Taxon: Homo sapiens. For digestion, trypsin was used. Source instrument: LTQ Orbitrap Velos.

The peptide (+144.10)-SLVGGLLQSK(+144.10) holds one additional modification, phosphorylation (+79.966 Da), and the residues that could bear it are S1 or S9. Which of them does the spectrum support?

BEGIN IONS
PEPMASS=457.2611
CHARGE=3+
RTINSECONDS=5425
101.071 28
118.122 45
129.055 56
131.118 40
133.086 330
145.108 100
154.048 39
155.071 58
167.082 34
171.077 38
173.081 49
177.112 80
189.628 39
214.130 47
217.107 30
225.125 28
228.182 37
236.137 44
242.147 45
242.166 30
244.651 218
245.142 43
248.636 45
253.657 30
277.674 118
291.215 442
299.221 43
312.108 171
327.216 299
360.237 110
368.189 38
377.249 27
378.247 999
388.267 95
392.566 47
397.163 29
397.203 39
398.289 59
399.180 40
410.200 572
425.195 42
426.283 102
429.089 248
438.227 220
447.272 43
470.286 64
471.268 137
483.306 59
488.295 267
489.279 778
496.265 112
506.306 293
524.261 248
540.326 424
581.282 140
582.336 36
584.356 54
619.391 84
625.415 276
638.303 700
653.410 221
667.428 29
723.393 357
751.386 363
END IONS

Compatible with y2 at 378.247, b5 at 638.303 and b6 at 751.386: S1. Not compatible: S9. S1 carries the modification: (+144.10)-S(+79.97)LVGGLLQSK(+144.10).

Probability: 0.99
Fragment ions:
- y1 +K(+144.10), 291.215
- y2 +S, 378.247
- y2(2+), 189.628
- y3 +Q, 506.306
- y3(2+), 253.657
- y4 +L, 619.391
- b1 +(+144.10)-S(+79.97), 312.108
- b2 +L, 425.195
- b3 +V, 524.261
- b4 +G, 581.282
- b5 +G, 638.303
- b6 +L, 751.386
- y2-18, 360.237
- y3-18, 488.295
- y3-17, 489.279
- y3-18(2+), 244.651
- y3-17(2+), 245.142
- b2-98, 327.216
- b3-98, 426.283
- b4-98, 483.306
- b5-98, 540.326
- b6-98, 653.410
- a3, 496.265
- a6, 723.393
- immonium Q, 101.071
- cleaved tag, 145.108